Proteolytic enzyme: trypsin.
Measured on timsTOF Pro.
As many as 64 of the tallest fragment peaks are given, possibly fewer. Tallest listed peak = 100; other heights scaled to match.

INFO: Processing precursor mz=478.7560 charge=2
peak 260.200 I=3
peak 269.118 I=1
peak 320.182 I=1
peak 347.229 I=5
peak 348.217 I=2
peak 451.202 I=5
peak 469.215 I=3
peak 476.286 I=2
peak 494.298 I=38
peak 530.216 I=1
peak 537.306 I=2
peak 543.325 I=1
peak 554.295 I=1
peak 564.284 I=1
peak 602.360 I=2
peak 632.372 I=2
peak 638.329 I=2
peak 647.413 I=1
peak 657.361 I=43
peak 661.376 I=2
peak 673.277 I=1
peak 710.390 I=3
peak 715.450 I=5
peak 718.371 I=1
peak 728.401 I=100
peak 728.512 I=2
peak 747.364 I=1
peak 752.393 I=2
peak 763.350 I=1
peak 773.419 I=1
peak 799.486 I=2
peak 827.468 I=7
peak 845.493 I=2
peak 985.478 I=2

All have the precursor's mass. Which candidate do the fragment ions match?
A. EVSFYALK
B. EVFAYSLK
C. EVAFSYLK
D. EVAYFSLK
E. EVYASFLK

The peptide is EVAYFSLK (D).

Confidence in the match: almost certain, 99%
Explained peaks: y6 at 728.401, y5 at 657.361, y4 at 494.298, y7 at 827.468, y3 at 347.229, y6-H2O at 710.390, y2 at 260.200, y4-H2O at 476.286, y5-H2O^2 at 320.182